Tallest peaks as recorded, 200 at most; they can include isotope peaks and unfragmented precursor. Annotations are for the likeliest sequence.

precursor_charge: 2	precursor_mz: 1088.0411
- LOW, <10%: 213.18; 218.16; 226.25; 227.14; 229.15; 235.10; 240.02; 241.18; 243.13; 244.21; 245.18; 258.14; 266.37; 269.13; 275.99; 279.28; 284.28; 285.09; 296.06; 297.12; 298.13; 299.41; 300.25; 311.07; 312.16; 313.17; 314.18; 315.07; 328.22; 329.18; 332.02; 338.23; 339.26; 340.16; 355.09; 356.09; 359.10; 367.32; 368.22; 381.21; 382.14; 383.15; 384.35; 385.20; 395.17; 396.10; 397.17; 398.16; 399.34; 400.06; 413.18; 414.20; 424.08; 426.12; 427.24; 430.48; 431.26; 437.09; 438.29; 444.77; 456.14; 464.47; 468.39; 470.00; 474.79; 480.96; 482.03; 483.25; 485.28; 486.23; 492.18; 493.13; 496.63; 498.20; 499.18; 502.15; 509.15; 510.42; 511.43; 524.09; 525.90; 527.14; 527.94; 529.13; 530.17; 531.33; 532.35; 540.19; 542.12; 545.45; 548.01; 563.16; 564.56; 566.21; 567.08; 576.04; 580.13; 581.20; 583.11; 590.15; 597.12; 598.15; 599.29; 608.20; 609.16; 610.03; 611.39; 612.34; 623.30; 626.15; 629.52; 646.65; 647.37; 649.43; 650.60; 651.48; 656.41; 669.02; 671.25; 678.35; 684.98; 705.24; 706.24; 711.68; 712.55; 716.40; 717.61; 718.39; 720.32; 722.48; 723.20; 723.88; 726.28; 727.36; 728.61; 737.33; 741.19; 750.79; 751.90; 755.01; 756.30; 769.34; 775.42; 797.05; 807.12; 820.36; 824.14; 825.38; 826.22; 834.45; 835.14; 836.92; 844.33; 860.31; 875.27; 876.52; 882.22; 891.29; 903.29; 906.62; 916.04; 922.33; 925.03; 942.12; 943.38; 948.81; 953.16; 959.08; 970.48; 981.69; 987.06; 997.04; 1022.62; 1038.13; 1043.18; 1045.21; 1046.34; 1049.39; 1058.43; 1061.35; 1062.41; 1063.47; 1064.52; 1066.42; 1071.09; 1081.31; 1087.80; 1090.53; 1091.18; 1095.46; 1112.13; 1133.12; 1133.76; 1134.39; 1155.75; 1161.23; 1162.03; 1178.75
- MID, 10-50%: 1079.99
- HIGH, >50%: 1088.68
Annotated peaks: b3 at 328.22, b4 at 427.24, b5 at 498.20, y5 at 608.20, y5 isotope at 609.16, y6-H2O at 705.24, precursor-NH3++ at 1079.99
Best hit: LVDVAQDVIIRETDC[+57.0215]GTDR [0.99]
Modified residues: carbamidomethylation on C15 | Formula: C89H151N27O34S | Theoretical neutral mass: 2174.0637 Da | Error: +1.8 ppm | Bonds covered: 4 of 18 | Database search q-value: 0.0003 | From protein: DNA-directed RNA polymerase subunit beta' (rpoC, P37871) | Protein positions: 804-822 | Organism: Bacillus subtilis | Measured neutral mass: 2174.068 Da | Residues the ladder does not order: L1-D3, Q6-D14, C15-R19

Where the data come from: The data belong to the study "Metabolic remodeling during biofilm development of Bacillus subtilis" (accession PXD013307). The sample was taken from Bacillus subtilis subsp. subtilis NCIB 3610 = ATCC 6051 = DSM 10. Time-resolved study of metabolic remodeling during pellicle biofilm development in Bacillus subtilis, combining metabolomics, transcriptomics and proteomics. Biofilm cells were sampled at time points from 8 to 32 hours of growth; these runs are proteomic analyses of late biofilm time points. Experimental condition: strain: NCIB 3610; material: pellicle biofilm cells; time: 28 h. Proteins were proteolysed with trypsin. Ions fragmented via HCD. MS2 resolution: low (0.5 m/z tolerance).